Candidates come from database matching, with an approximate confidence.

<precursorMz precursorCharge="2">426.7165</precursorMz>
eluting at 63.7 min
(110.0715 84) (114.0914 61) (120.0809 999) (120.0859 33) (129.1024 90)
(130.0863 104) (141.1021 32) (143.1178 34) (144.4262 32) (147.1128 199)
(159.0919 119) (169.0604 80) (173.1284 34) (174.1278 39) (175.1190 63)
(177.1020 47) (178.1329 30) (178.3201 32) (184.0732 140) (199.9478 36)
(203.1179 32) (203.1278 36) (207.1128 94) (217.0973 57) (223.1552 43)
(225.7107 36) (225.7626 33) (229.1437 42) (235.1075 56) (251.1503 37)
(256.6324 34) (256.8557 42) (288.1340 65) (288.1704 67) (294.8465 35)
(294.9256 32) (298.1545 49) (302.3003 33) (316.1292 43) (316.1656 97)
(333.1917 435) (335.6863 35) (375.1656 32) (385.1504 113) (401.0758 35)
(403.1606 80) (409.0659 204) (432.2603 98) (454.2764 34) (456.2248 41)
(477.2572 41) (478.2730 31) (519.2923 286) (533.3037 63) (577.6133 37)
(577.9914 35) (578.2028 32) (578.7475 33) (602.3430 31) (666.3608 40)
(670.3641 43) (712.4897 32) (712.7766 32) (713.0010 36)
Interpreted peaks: 147.1128 -> y1+ | 333.1917 -> y2+ | 432.2603 -> y3+ | 519.2923 -> y4+ | 666.3608 -> y5+ | 129.1024 -> y1-H2O+ | 130.0863 -> y1-NH3+ | 316.1656 -> y2-NH3+ | 169.0604 -> b2-H2O+ | 316.1292 -> b3-H2O+ | 403.1606 -> b4-H2O+ | 207.1128 -> int. FS-CO | 217.0973 -> int. FS-H2O | 235.1075 -> int. FS | 120.0809 -> F immonium | 159.0919 -> W immonium
What it could be:
1) EGFSVWK (0.99)
Mods: none | Calculated mass: 851.4178 Da | Precursor mass error: +0.8 ppm | Bonds covered: 5 of 6 | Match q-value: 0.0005 | Protein's organism: Phaffia rhodozyma | Neutral mass: 851.418 Da | Residues whose order the peaks leave open: E1-G2

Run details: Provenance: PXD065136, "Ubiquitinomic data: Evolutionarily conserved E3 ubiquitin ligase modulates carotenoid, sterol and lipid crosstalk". Sample organism: Phaffia rhodozyma. Conditions of this sample: strain: CBS 6938; material: cells; time: 12 h culture; extract: K-ε-GG ubiquitin remnant peptide enrichment. The proteins had been digested by trypsin. Peptides were fragmented with HCD and the spectra were recorded on Q Exactive HF-X.